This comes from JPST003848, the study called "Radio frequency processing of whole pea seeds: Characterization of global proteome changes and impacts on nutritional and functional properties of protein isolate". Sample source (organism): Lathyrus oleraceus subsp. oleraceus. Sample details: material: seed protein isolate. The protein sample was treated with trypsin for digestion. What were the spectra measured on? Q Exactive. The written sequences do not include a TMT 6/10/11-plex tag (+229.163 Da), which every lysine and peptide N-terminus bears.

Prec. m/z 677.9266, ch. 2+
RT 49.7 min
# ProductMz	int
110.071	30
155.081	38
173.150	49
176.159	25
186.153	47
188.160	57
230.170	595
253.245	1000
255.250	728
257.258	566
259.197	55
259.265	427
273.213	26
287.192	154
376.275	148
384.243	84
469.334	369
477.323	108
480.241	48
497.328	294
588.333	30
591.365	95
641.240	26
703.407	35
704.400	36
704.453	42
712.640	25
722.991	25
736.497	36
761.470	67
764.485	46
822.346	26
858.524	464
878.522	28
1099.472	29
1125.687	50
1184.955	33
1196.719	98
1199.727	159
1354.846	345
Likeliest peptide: GPIPGLNTK (possible, 50%); or GPLPGLNTK (possible, 50%)
The sequence fits with Ile and with Leu.
Fragment assignments for the leading candidate:
230.170	tag ion
259.197	a1
287.192	b1
376.275	y1
384.243	b2
469.334	a3
477.323	y2
497.328	b3
591.365	y3
704.453	y4
761.470	y5
764.485	b6
858.524	y6
878.522	b7
1354.846	p